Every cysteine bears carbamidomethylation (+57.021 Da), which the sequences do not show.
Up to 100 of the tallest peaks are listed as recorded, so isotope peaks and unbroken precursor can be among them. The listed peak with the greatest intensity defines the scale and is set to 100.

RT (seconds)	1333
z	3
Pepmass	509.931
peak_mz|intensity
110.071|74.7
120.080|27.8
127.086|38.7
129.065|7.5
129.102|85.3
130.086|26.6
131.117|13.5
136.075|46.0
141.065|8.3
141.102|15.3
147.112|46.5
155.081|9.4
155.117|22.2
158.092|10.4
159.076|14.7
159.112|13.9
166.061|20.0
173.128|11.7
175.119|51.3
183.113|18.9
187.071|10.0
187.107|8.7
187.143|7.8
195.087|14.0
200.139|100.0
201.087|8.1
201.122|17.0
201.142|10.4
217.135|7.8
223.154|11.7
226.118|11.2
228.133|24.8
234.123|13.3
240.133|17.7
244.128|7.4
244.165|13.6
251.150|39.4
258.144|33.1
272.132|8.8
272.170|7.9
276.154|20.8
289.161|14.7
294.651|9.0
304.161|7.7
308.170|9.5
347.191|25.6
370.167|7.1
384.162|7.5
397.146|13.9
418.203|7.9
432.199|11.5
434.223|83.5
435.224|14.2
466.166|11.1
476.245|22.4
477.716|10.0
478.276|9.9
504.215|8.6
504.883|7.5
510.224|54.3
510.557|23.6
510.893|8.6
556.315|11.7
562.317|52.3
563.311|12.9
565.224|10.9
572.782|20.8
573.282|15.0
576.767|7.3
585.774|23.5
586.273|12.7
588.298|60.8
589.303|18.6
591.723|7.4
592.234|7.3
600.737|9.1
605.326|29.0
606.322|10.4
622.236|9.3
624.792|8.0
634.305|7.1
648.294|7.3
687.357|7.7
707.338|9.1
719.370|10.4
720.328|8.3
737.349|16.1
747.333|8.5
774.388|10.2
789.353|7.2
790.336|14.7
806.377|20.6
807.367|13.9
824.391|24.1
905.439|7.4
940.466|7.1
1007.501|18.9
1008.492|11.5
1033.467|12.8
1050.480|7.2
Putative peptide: NIIHGSDSVK[+43.0058]SAEK
Estimated probability: 0.90
Alternatives: n/a
Mods: carbamylation on K10 | Monoisotopic mass: 1526.7689 Da | Bonds covered: 9 of 13 | Precursor neutral mass: 1526.771 Da | Order not shown by the fragments: N1-I2, I3-H4, G5-D7
Annotated peaks: a2 at 200.139 | y1-H2O at 129.102 | y4 at 434.223 | imm. H at 110.071 | y5-NH3 at 588.298 | y1 at 147.112 | y2-H2O at 258.144 | y5 at 605.326 | y1-NH3 at 130.086 | y3 at 347.191 | b2 at 228.133 | b8 at 824.391 | y11-NH3^2 at 585.774 | y2 at 276.154 | b8-H2O at 806.377 | y5-NH3 isotope at 589.303 | b7 at 737.349 | y4 isotope at 435.224 | b8-NH3 at 807.367 | int HGSD at 397.146 | y10-NH3 at 1033.467 | y11-NH3^2 isotope at 586.273 | a2 isotope at 201.142 | b4 at 478.276 | int IHG at 308.170 | y5-NH3^2 at 294.651 | b7-NH3 at 720.328 | b9-H2O at 905.439

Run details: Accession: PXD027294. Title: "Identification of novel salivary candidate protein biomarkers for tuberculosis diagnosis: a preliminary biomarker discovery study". In terms of species, the sample is from Homo sapiens. Sample conditions: material: saliva. Peptides were generated by digestion with trypsin. Recorded with HCD fragmentation (instrument: Q Exactive).